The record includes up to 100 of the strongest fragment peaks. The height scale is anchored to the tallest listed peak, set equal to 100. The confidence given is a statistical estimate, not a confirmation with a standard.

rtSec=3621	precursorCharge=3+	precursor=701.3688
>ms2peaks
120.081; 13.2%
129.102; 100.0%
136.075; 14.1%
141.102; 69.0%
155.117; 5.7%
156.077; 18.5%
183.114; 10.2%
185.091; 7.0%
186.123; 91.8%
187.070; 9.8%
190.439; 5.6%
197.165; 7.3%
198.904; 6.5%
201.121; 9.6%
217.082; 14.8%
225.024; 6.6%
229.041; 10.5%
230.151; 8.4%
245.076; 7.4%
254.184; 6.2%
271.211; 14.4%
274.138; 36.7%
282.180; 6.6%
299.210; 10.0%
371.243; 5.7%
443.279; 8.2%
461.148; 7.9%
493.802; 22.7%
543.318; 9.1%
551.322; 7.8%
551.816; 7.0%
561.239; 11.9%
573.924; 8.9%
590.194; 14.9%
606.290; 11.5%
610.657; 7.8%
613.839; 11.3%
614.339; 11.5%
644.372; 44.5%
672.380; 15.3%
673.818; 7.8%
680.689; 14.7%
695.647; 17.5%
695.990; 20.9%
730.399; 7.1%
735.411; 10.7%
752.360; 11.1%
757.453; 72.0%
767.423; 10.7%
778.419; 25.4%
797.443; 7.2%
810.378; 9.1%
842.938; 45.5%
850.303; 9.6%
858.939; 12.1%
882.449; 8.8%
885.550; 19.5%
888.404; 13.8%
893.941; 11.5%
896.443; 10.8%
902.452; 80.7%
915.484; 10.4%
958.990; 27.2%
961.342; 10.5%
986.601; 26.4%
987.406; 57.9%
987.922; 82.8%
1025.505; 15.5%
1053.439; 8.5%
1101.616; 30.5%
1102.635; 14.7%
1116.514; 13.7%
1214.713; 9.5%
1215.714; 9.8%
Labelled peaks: 274.138 = y3+, 543.318 = y5+, 644.372 = y6+, 757.453 = y7+, 885.550 = y8+, 443.279 = y8++, 986.601 = y9+, 493.802 = y9++, 1101.616 = y10+, 551.322 = y10++, 1214.713 = y11+, 672.380 = y12++, 858.939 = y15++, 902.452 = y16++, 958.990 = y17++, 186.123 = b1+, 299.210 = b2+, 888.404 = b7+, 1116.514 = b9+, 893.941 = y16-NH3++, 282.180 = b2-NH3+, 141.102 = b2-H2O++, 271.211 = a2+, 183.114 = int IS-H2O, 185.091 = int PS, 201.121 = int IS, 217.082 = int SE, 230.151 = int TK, 245.076 = int ED, 371.243 = int LTR, 461.148 = int SEED, 1215.714 = y11+ isotope
Peptide: (cam)-KISEEDELDTKLTRIPSA (prob. 55%) / K(cam)ISEEDELDTKLTRIPSA (prob. 35%)
The peaks do not settle the modification site.
Source protein: Astrocytic phosphoprotein PEA-15 (PEA15, Q15121)
Residues: 88-105
Measured neutral mass: 2101.085 Da

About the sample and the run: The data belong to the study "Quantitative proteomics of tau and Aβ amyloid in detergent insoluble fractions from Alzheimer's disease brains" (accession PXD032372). The specimen is from Homo sapiens. Experimental condition: material: frontal cortex; clinical group: Alzheimer's disease. Digestion was done with Lys-N. Run on Orbitrap Eclipse, fragmented with HCD.